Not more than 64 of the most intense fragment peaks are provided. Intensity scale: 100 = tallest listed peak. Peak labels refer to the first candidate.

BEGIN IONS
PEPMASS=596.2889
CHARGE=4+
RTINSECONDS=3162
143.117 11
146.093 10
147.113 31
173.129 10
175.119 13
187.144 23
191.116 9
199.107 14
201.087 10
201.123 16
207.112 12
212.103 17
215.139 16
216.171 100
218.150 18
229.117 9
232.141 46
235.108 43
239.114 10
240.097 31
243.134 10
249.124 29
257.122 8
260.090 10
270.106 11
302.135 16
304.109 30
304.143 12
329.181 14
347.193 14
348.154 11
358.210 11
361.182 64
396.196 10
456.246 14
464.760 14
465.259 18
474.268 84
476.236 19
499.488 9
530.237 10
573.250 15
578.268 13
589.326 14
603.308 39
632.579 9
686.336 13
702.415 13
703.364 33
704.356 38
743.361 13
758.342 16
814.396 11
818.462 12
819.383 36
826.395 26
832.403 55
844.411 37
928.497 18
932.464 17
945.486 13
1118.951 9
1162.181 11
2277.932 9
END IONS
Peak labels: y1 = 175.119 | y2 = 232.141 | y3 = 361.182 | y4 = 474.268 | y5 = 603.308 | y6 = 704.356 | y7 = 819.383 | y8 = 932.464 | b2 = 257.122 | b2-H2O = 239.114 | b2-NH3 = 240.097 | b5-H2O = 530.237 | b7-H2O = 758.342
Possible sequences:
1) QQFSGIDEHGHLTIDTELEGR - probable, 90%
Modifications: none
Calculated mass: 2381.1248 Da
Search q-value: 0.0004
Source protein: Nidogen-1 (NID1, A6QNS6)
Residues: 532-552
Neutral mass: 2381.126 Da
Residues whose order the peaks leave open: F3-T13
Probably mixed in: KVDDDLGTIENLEEAK (3+, m/z 596.97): y1 = 147.113 | y2 = 218.150 | y3 = 347.193 | y4 = 476.236 | b5 = 573.250 | b6 = 686.336 | y6 = 703.364 | y7 = 832.403 | y8 = 945.486

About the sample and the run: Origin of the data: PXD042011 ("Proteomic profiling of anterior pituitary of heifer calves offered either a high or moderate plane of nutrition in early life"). The biological source of the sample is Bos taurus. The study asks how an enhanced plane of nutrition in early life affects the anterior pituitary proteome of heifer calves. Calves were fed a high or moderate plane of nutrition from 3 to 21 weeks of age. Anterior pituitary tissue was then harvested for label-free proteomics. The sample: material: anterior pituitary; time: 21 weeks of age. Digestion protease: trypsin. Setup: Q Exactive HF, HCD.